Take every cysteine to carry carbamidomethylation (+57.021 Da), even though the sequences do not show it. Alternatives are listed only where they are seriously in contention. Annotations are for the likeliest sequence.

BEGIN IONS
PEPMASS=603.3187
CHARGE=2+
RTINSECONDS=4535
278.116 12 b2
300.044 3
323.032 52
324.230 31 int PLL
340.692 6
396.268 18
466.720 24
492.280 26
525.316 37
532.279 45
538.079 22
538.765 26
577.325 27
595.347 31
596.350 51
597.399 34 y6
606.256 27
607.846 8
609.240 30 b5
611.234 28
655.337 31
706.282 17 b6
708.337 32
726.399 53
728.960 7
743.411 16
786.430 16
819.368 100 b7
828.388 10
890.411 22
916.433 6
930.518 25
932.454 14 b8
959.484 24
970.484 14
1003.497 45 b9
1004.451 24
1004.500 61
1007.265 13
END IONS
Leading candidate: NYMEAPLLALA
Match confidence: secure, 99%
Calculated monoisotopic mass: 1204.6162 Da
Mass error: +5.5 ppm
Protein match: Acetyltransferase component of pyruvate dehydrogenase complex (CHLRE_09g386735v5, A0A2K3DCF4)
Position in protein: 613-623
Measured neutral mass: 1204.623 Da
Order not fixed by the main ion series: N1-Y2, M3-A5, L10-A11

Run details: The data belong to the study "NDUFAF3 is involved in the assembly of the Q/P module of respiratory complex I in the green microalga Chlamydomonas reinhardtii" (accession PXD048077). The sample analysed here came from Chlamydomonas reinhardtii. Peptides were generated by digestion with trypsin. The mass spectrometer used for acquisition was Q Exactive.